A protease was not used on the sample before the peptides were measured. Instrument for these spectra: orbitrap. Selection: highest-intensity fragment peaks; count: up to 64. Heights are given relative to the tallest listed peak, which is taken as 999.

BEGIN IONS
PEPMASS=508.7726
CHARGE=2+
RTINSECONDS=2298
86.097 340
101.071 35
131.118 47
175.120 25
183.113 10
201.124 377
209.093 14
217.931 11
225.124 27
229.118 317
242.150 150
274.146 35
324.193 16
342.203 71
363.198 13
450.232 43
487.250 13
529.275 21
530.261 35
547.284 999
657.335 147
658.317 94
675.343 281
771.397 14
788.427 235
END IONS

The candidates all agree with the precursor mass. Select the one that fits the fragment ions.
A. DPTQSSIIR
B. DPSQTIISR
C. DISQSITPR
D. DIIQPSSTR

D

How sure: 0.99
Interpreted peaks:
  86.097 imm. L/I
  101.071 imm. Q
  175.120 y1
  201.124 a2
  229.118 b2
  242.150 internal-IQ
  274.146 y5(2+)
  324.193 b3-H2O
  342.203 b3
  363.198 y3
  450.232 y4
  529.275 y5-H2O
  530.261 y5-NH3
  547.284 y5
  657.335 y6-H2O
  658.317 y6-NH3
  675.343 y6
  771.397 y7-NH3
  788.427 y7